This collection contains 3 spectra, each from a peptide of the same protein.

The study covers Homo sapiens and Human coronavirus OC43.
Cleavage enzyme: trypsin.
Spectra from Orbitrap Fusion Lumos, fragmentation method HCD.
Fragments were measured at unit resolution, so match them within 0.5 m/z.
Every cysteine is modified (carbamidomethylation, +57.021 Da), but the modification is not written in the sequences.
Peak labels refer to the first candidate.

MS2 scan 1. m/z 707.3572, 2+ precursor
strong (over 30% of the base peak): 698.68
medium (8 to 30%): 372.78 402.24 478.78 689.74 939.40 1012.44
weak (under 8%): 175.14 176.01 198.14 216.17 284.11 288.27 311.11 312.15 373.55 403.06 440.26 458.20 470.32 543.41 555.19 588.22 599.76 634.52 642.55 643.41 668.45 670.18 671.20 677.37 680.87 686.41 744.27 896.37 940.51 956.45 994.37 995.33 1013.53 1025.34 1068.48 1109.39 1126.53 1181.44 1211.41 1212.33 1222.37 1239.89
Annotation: y1 +R = 175.14; y3 +NI = 402.24; y6 +RAD = 744.27; y6++ = 372.78; y8++ +PD = 478.78; y11++ +SIE = 643.41; b2 +QS = 216.17; b9 = 1012.44; b11 +NI = 1239.89; y8-NH3 = 939.40; y9-NH3 = 1068.48; b4-H2O = 440.26; parent-H2O++ = 698.68; y3 iso1 = 403.06; y8-NH3 iso1 = 940.51; b9 iso1 = 1013.53
Potential peptides:
- QSIEPDRADNIR (99%)

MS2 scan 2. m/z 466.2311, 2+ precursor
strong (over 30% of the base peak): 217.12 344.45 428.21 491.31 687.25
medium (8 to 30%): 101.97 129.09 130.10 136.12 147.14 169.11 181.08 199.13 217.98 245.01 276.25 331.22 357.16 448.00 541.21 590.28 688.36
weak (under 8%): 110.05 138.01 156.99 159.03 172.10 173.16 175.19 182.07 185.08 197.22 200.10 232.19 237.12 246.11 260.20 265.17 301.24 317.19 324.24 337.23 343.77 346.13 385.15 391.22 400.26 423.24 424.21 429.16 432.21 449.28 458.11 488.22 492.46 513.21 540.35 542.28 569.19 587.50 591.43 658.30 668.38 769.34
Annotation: y1 +K = 147.14; y2 +I = 260.20; y3 +A = 331.22; y4 +C = 491.31; y5 +V = 590.28; y6 +P = 687.25; y6++ = 344.45; b2 +DE = 245.01; y1-H2O = 129.09; y1-NH3 = 130.10; b4-H2O = 423.24; a2 = 217.12; y4 iso1 = 492.46; y5 iso1 = 591.43; y6 iso1 = 688.36
Potential peptides:
- DEPVCAIK (98%)

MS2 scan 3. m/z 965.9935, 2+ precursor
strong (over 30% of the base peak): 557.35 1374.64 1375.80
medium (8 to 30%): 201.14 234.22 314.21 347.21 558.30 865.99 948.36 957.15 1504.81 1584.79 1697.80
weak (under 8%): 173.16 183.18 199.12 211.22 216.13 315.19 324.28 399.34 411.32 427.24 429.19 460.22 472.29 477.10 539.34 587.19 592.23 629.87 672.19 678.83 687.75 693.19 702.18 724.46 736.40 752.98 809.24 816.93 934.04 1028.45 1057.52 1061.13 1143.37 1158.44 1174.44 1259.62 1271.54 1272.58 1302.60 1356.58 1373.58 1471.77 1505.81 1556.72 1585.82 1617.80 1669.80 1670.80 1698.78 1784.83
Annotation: y2 +SK = 234.22; y3 +L = 347.21; y4 +L = 460.22; y5 +P = 557.35; y11++ = 629.87; y12 +D = 1373.58; y13 +M = 1504.81; y13++ = 752.98; y14 +I = 1617.80; y15++ +L = 865.99; b2 +AE = 201.14; b3 +L = 314.21; b4 +I = 427.24; b5 +M = 558.30; b11 = 1259.62; b12 +D = 1374.64; b13 +P = 1471.77; b13++ = 736.40; b14 +L = 1584.79; b15 +L = 1697.80; b16 +S = 1784.83; y2-H2O = 216.13; y5-H2O = 539.34; b2-H2O = 183.18; a2 = 173.16; a4 = 399.34; a14 = 1556.72; a15 = 1669.80; parent-H2O++ = 957.15; b12 iso1 = 1375.80; y13 iso1 = 1505.81; b14 iso1 = 1585.82; b15 iso1 = 1698.78
Potential peptides:
- AELIMDDDRTVDPLLSK (99%)

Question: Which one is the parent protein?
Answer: Microtubule-associated protein 9 (MAP9, Q49MG5, Homo sapiens).

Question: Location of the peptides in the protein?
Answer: DEPVCAIK (104-111), AELIMDDDRTVDPLLSK (319-335), QSIEPDRADNIR (414-425).

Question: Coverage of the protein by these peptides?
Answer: The peptides cover 37 of the 647 residues, i.e. 6%.